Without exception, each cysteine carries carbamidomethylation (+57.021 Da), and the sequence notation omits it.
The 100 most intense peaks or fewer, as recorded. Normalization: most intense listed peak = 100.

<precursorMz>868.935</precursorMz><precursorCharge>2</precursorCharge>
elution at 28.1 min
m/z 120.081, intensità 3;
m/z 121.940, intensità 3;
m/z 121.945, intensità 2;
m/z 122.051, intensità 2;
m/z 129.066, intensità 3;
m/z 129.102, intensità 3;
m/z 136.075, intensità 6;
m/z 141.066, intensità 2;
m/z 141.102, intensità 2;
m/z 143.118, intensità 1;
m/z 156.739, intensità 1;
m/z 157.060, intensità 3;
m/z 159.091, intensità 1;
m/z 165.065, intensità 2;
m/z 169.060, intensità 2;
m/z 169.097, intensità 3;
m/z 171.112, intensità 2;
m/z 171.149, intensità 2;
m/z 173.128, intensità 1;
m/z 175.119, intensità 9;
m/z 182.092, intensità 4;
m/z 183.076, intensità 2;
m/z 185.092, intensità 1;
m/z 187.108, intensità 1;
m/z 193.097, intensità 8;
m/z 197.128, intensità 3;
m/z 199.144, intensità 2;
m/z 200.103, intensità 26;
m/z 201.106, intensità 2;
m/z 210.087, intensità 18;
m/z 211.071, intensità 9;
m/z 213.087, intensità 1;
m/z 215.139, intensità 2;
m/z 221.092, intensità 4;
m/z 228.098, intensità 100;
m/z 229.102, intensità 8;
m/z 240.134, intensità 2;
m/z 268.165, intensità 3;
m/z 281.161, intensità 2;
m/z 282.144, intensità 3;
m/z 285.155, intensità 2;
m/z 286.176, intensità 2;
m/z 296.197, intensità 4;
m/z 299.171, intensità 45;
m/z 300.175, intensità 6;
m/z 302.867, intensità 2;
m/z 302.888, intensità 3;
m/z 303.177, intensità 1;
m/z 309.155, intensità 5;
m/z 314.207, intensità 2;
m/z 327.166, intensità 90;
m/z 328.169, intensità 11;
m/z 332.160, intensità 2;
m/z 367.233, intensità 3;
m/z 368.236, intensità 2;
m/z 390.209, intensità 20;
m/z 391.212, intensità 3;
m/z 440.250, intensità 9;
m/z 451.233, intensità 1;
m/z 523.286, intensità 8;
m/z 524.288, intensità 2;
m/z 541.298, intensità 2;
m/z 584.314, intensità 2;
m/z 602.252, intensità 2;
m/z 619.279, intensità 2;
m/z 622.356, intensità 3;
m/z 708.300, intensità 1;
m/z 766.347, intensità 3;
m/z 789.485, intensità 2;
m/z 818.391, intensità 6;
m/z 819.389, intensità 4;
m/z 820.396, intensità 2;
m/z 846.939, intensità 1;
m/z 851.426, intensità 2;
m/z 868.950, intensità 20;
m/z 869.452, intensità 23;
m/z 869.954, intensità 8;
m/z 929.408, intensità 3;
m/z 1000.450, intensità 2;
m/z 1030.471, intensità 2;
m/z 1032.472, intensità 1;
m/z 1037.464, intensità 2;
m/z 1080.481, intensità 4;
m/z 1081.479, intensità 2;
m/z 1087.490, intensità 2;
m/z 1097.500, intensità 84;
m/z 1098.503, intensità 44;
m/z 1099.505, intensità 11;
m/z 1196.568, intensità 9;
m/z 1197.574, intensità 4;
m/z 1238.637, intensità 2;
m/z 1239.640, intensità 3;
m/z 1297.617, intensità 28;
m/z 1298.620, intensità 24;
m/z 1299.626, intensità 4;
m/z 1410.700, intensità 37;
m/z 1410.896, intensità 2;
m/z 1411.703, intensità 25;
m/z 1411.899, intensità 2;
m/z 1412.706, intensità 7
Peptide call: [Acetyl]-NAVITVPAYFNDSQR (confidence 0.85)
Modifications: acetylation on the N-terminus
Elemental formula: C77H117N21O25
Matched intensity: 83%
Backbone bonds with an ion: 13 of 14
Peaks accounted for:
120.081,F immonium
129.066,a1
136.075,Y immonium
141.102,int(PA-CO)
143.118,int(AV-CO)
157.060,b1
169.097,int(PA)
171.112,int(AV)
175.119,y1
197.128,int(VP)
200.103,a2
201.106,a2 isotope
210.087,b2-H2O
211.071,b2-NH3
215.139,int(IT)
228.098,b2
229.102,b2 isotope
268.165,int(VPA)
296.197,int(VIT-H2O)
299.171,a3
300.175,a3 isotope
303.177,y2
309.155,b3-H2O
314.207,int(VIT)
327.166,b3
328.169,b3 isotope
332.160,int(PAY)
390.209,y3
391.212,y3 isotope
440.250,b4
523.286,b5-H2O
524.288,b5-H2O isotope
541.298,b5
602.252,y5-NH3
619.279,y5
622.356,b6-H2O
708.300,int(PAYFND)
766.347,y6
929.408,y7
1000.450,y8
1080.481,y9-NH3
1081.479,y9-NH3 isotope
1097.500,y9
1098.503,y9 isotope
1099.505,y9 2nd isotope
1196.568,y10
1197.574,y10 isotope
1297.617,y11
1298.620,y11 isotope
1299.626,y11 2nd isotope
1410.700,y12
1411.703,y12 isotope
1412.706,y12 2nd isotope

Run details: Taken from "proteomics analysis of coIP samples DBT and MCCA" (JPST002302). Source organism: Mus musculus. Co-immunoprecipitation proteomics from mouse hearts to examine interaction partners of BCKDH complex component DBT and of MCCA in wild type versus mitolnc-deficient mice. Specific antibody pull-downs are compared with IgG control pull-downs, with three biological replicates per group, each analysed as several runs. Sample details: genotype: wild type; treatment: IgG control pull-down. Digested with trypsin. Peptides were fragmented with HCD and the spectra were recorded on Q Exactive.